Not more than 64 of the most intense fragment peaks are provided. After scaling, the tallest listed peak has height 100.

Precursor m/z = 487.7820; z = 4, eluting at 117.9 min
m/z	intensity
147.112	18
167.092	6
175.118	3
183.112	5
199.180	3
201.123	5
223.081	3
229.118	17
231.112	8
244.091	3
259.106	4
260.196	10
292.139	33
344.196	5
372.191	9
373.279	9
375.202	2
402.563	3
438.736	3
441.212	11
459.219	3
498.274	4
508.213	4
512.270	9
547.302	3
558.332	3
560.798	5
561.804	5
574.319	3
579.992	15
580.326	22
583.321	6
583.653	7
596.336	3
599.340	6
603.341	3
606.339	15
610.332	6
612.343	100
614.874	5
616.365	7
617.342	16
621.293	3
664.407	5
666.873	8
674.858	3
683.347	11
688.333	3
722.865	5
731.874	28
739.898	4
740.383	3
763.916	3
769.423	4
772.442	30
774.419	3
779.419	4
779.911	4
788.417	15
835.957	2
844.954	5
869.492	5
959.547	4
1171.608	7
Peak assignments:
612.34: y15^3
292.14: int PH[+57.0215]
772.44: y13^2
580.33: y14^3+i
147.11: y1
229.12: int EV
617.34: b10^2
579.99: y14^3
788.42: b13^2
260.20: y2
373.28: y3
666.87: b11^2
616.37: y5
599.34: y5-NH3
844.95: b14^2
344.20: int PFV
664.41: y11^2
614.87: y10^2
869.49: y14^2
201.12: int EV-CO
779.91: b13-NH3^2
959.55: y8
508.21: int PH[+57.0215]SE
779.42: b13-H2O^2
244.09: int QD
558.33: y9^2
621.29: b5
375.20: int FVQ
835.96: b14-H2O^2
Best candidate: LPH[+57.0215]SEVLRPFVQDLLK (prob. 75%) / [+57.0215]-LPHSEVLRPFVQDLLK (prob. 10%)
The fragments leave the site open.
Observed mass: 1947.099 Da

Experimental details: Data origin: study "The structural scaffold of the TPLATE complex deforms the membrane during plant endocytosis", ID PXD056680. Sample source (organism): Arabidopsis thaliana. Purified TPLATE complex crosslinked with DSSO in solution, reduced, alkylated, Trypsin/LysC digested; nanoLC on 50 cm μPAC C18 column, Orbitrap Fusion Lumos data-dependent acquisition with stepped HCD. Proteolysis: trypsin.